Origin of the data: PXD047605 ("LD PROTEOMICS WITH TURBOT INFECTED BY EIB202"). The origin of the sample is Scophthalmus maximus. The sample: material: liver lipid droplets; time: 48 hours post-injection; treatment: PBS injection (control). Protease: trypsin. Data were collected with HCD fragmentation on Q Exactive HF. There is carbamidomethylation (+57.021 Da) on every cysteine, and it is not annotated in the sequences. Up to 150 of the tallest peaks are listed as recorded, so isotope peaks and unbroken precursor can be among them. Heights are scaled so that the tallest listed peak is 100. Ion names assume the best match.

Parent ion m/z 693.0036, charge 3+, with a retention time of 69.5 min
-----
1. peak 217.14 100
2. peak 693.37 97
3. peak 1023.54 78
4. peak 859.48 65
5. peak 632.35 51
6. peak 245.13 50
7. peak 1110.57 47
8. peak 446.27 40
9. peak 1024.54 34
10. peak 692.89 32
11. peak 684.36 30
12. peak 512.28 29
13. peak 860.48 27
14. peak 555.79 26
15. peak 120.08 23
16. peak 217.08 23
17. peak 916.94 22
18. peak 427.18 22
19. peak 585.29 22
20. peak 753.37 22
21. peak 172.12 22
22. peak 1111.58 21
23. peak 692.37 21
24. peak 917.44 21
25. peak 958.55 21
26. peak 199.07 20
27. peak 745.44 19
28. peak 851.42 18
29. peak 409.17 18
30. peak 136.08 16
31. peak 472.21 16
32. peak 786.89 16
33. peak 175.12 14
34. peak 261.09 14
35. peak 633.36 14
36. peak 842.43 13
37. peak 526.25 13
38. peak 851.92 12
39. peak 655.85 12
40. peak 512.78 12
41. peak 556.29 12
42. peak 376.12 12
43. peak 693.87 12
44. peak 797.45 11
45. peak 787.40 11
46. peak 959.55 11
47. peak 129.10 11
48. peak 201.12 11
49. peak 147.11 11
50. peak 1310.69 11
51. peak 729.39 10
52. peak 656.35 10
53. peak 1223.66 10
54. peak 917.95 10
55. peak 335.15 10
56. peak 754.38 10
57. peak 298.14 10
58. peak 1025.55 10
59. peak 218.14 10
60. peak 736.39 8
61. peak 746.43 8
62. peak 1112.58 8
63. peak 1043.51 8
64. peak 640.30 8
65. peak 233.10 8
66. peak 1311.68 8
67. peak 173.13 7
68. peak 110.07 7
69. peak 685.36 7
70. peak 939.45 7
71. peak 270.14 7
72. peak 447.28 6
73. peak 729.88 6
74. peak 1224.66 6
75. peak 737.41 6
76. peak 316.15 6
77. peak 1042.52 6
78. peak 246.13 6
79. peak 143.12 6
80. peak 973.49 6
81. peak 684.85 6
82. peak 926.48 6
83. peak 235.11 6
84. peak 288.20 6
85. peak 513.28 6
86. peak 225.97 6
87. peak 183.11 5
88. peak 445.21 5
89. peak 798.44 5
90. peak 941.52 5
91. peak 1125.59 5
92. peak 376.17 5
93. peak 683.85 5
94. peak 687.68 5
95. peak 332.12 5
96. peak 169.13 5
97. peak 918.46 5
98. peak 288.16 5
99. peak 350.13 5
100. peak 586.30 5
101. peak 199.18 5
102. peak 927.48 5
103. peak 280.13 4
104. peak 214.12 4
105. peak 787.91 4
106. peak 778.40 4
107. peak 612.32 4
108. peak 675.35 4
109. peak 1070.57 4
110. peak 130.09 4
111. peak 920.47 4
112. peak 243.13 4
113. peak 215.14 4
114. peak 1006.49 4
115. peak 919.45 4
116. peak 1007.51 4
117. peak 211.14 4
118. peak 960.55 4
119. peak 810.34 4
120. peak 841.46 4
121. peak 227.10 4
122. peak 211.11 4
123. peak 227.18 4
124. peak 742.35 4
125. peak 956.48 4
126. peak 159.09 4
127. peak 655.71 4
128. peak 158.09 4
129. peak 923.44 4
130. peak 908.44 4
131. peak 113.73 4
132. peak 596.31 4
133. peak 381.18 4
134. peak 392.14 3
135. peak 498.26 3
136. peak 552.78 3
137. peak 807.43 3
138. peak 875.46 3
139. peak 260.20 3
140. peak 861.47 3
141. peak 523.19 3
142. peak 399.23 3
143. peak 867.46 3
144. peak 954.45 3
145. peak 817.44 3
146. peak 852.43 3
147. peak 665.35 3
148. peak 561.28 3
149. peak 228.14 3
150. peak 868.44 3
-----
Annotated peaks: Imm-H = 110.07, Imm-F = 120.08, y1-NH3 = 158.09, internal-SL-CO = 173.13, y1 = 175.12, internal-SL-H2O = 183.11, internal-SL = 201.12, internal-EI-CO = 215.14, a2 = 217.14, a2 13C = 218.14, internal-PE = 227.10, internal-ME-CO = 233.10, internal-FS = 235.11, internal-EI = 243.13, b2 = 245.13, b2 13C = 246.13, internal-ME = 261.09, internal-SLS-H2O = 270.14, internal-SLS = 288.16, internal-DFS-H2O = 332.12, y2 = 335.15, internal-DFS = 350.13, internal-MED = 376.12, b3 = 376.17, internal-EDF = 392.14, y3 = 472.21, y8^2 = 512.28, y8^2 13C = 512.78, y8^2 13C2 = 513.28, internal-MEDF = 523.19, y9^2 = 555.79, y4 = 585.29, y4 13C = 586.30, y10^2 = 612.32, y11^2 = 655.85, y5 = 684.36, y5 13C = 685.36, y12^2 = 729.39, y12^2 13C = 729.88, y13^2 = 786.89, y6 = 797.45, y14^2 = 851.42, y14^2 13C = 851.92, y14^2 13C2 = 852.43, y15^2 = 916.94, y15^2 13C = 917.44, y15^2 13C2 = 917.95, y7 = 926.48, y7 13C = 927.48, y16^2 = 973.49, y8 = 1023.54, y8 13C = 1024.54, y8 13C2 = 1025.55, y9 = 1110.57, y9 13C = 1111.58, y9 13C2 = 1112.58, y10 = 1223.66, y10 13C = 1224.66, y11 = 1310.69
First choice: MLMEDFSLSPEIVLHCR
Estimated probability: 0.99
Elemental formula: C90H145N23O27S3; Calculated monoisotopic mass: 2075.9842 Da; Bonds covered: 16 of 16; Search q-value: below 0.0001; Stretches of unproven order: none